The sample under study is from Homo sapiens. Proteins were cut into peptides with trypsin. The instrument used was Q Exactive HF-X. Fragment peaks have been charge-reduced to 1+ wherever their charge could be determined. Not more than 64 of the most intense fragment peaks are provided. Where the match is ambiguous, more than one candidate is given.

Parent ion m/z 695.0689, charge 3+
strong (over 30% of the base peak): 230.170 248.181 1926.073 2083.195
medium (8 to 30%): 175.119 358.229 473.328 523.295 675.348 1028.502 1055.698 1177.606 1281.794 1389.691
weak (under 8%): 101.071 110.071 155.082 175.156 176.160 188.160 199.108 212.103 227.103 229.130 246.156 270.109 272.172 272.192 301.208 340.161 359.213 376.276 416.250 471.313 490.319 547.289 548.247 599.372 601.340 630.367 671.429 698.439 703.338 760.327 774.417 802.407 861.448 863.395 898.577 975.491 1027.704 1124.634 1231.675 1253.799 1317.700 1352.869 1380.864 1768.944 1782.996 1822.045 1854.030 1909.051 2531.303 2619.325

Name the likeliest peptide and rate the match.
(+229.16)-AGLQVK(+229.16)PEVPSQESR
Conf.: 99%

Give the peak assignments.
175.119 y1; 703.338 y6; 802.407 y7; 1028.502 y9; 1782.996 y14; 301.208 b1; 358.229 b2; 471.313 b3; 599.372 b4; 698.439 b5; 1055.698 b6; 1281.794 b8; 1380.864 b9; 1822.045 b13; 1027.704 a6; 1253.799 a8; 1352.869 a9; 2083.195 precursor; 101.071 imm Q; 230.170 tag ion

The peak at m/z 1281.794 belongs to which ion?
The peak at m/z 1281.794 is assigned to b8, which represents the first 8 residues (AGLQVKPE), charge 1+.

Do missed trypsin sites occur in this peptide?
No site was missed.

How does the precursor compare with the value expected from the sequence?
Since the calculated m/z is 695.0686, the error works out to +0.5 ppm.